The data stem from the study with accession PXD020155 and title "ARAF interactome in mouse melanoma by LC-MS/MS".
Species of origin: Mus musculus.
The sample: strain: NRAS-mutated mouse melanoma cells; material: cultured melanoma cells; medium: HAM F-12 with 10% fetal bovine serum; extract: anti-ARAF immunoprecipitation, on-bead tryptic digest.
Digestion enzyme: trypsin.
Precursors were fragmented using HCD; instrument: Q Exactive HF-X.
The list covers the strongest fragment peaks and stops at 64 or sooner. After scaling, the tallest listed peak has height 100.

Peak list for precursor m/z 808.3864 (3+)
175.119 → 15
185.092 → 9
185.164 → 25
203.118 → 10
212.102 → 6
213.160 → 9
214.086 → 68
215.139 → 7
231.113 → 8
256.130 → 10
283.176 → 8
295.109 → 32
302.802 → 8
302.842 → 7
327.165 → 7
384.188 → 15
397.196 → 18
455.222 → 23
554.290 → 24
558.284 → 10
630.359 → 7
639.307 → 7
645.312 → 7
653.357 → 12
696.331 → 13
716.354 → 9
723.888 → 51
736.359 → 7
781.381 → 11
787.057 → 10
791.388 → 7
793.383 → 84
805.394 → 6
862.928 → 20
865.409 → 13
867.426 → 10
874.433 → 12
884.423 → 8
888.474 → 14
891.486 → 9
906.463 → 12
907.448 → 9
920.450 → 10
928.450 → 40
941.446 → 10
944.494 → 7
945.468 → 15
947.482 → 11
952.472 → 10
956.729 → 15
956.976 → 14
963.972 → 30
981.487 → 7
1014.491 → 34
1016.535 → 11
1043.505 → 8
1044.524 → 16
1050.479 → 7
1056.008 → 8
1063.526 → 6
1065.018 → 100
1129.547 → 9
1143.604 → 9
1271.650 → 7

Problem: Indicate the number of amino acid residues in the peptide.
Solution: 21 residues long.

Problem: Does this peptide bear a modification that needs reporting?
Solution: Yes. On the peptide: oxidation on M2.

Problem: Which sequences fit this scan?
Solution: FM[Oxidation]TTAMYDAREAIIPGSVYDR (confidence 99%)

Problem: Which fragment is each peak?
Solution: 175.12 y1, 231.11 b2-CH4SO, 295.11 b2, 397.20 y7++, 639.31 y5, 696.33 y6, 723.89 y13++, 793.38 y7, 862.93 y15++, 906.46 y8, 928.45 y16++, 963.97 y17++, 1014.49 y18++, 1056.01 y19-H2O++, 1065.02 y19++, 1129.55 y20-H2O++

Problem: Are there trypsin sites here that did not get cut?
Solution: 1 left uncut: after R10.